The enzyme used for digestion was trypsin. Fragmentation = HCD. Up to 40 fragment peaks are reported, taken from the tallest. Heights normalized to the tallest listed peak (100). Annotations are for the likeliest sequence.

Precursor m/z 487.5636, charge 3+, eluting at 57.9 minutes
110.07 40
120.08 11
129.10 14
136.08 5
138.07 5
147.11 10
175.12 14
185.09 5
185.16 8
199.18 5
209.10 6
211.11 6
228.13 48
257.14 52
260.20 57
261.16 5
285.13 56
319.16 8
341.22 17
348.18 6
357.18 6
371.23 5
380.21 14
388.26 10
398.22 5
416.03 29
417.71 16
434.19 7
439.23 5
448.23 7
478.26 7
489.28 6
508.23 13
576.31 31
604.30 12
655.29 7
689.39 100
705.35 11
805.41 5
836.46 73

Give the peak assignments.
m/z 110.07: imm. H
m/z 120.08: imm. F
m/z 129.10: y1-H2O
m/z 147.11: y1
m/z 209.10: b2
m/z 319.16: y3
m/z 434.19: y4
m/z 508.23: b5
m/z 604.30: y6
m/z 655.29: b6
m/z 705.35: y7

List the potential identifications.
HAQGNFTTGIDGDK (99%)

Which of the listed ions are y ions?
y1, y3, y4, y6 and y7.

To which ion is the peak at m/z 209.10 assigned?
m/z 209.10 is identified as b2, representing the first 2 residues (HA), charge 1+.